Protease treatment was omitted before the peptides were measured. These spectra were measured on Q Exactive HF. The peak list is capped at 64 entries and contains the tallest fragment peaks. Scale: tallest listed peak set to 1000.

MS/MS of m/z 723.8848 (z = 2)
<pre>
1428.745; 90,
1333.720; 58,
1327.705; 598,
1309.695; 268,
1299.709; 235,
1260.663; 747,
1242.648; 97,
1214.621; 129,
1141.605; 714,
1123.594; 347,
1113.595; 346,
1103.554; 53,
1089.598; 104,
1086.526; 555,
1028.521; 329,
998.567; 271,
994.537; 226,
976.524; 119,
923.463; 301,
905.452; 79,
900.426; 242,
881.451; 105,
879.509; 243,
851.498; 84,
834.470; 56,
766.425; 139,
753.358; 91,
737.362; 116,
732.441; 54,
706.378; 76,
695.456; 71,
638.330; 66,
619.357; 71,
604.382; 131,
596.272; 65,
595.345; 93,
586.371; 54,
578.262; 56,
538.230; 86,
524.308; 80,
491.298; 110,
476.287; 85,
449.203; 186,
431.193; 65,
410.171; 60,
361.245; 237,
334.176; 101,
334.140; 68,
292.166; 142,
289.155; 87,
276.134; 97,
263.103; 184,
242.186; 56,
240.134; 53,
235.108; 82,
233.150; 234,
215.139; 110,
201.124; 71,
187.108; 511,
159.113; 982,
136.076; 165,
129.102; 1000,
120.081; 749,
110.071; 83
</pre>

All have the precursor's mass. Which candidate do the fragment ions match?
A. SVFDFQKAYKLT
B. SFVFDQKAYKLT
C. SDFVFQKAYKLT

SVFDFQKAYKLT, labeled A. b and y ions matched: 16 for A, 13 for B and 12 for C.

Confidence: confident
Matched peaks: a2 (159.113), F immonium (120.081), y10 (1260.663), b11 (1327.705), b9 (1086.526), b2 (187.108), y9 (1113.595), b8 (923.463), y8 (998.567), b11-H2O (1309.695), y3 (361.245), a11 (1299.709), y2 (233.150), b4 (449.203), int(FD) (263.103), Y immonium (136.076), int(YK) (292.166), b10 (1214.621), int(KAYK) (491.298), y2-H2O (215.139), b3 (334.176), y10-H2O (1242.648), int(FQ) (276.134), y5 (595.345), int(FDFQ) (538.230), int(AYKL) (476.287), y7 (851.498), int(AY) (235.108), y4 (524.308), b8-H2O (905.452), b4-H2O (431.193), b5 (596.272), int(FDF) (410.171), b5-H2O (578.262), int(KL) (242.186), y7-NH3 (834.470)